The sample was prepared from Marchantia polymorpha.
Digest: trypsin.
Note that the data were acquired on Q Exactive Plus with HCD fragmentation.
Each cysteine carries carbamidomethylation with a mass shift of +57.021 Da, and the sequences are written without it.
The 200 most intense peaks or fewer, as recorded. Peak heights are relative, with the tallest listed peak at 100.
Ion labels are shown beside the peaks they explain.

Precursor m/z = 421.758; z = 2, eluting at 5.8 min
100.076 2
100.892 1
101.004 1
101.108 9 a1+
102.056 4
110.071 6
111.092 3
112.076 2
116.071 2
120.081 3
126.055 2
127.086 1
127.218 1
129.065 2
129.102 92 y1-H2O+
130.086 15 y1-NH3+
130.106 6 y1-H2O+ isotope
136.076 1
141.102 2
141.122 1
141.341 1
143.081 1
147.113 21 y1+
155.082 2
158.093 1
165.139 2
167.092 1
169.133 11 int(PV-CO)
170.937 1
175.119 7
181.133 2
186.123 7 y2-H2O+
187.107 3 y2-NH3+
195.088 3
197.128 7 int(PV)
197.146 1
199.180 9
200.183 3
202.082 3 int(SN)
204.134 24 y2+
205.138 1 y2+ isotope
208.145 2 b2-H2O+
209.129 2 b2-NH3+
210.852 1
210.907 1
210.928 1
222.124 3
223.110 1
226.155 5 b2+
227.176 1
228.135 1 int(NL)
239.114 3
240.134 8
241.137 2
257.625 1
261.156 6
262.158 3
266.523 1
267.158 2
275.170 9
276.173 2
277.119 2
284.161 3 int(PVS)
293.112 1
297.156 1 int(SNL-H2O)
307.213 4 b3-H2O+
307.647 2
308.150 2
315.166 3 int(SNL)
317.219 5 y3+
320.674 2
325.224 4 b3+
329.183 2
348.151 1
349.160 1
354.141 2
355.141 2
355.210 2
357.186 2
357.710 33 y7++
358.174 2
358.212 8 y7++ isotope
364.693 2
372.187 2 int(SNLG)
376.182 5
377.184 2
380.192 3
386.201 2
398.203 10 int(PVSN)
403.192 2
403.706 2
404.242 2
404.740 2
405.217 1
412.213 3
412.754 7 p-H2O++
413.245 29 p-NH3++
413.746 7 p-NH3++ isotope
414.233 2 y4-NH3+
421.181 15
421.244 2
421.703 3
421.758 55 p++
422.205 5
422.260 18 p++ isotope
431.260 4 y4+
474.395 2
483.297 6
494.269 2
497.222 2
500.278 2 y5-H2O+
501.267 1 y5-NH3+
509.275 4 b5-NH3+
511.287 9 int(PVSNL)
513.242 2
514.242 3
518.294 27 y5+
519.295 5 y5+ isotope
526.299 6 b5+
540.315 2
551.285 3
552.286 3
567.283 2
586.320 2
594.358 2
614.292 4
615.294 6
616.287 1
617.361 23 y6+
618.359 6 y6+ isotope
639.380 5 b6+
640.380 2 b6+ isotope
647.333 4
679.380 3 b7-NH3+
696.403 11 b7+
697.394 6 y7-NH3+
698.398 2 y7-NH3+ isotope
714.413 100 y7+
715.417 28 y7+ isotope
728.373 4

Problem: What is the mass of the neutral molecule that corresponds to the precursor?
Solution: 841.501 Da, i.e. (m/z − 1.00728) × 2.

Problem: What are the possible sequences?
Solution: KPVSNLGK - very strong

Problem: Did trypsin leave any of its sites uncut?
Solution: Missed sites: 0.

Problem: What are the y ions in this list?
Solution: y1, y2, y3, y4, y5, y6 and y7.